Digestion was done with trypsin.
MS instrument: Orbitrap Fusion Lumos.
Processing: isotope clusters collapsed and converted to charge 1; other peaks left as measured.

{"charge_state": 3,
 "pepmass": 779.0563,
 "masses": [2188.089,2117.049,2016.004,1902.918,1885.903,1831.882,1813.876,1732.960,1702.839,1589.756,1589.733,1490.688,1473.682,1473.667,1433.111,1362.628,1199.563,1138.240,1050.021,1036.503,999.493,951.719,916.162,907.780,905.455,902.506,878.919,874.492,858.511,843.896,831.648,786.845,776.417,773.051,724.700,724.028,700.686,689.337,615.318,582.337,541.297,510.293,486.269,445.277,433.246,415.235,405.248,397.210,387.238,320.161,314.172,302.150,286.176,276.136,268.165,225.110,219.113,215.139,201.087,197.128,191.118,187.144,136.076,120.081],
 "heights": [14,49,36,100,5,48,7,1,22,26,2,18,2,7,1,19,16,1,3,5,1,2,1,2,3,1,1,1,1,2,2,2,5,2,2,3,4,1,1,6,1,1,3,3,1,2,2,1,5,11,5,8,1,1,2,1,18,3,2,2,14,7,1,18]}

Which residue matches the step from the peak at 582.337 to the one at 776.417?
Measured gap 194.080 versus residue mass 194.080: a match to histidine (H) with carbamidomethylation.

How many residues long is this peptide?
A total of 19 residues.

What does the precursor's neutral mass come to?
2334.147 Da, which is the difference m/z − 1.00728 multiplied by 3.

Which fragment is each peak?
m/z 120.081: imm(F)
m/z 136.076: imm(Y)
m/z 187.144: internal TL-28
m/z 191.118: a2
m/z 197.128: internal TL-18
m/z 201.087: internal AE
m/z 215.139: internal TL
m/z 219.113: b2
m/z 268.165: internal ATL-18
m/z 286.176: internal ATL
m/z 302.150: b3-18
m/z 314.172: internal LAE
m/z 320.161: b3
m/z 405.248: a4
m/z 415.235: b4-18
m/z 433.246: b4
m/z 445.277: y4
m/z 486.269: b5-18
m/z 582.337: y5
m/z 615.318: b6-18
m/z 773.051: p-18^3
m/z 776.417: y6
m/z 905.455: y7
m/z 999.493: y16-18^2
m/z 1036.503: y8
m/z 1050.021: y17-18^2
m/z 1199.563: y9
m/z 1362.628: y10
m/z 1473.667: y11-17
m/z 1490.688: y11
m/z 1589.756: y12
m/z 1702.839: y13
m/z 1813.876: y14-18
m/z 1831.882: y14
m/z 1885.903: y15-17
m/z 1902.918: y15
m/z 2016.004: y16
m/z 2117.049: y17
m/z 2188.089: y18

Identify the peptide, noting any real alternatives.
FATLAELVQYYMEH[Carbamidomethyl]HGQLK
Estimated confidence: 90%
Other candidates: none close

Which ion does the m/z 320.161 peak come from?
The peak at m/z 320.161 is b3: the first 3 residues (FAT), charge 1+.

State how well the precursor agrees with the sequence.
The expected m/z is 779.0562, making the error +0.2 ppm.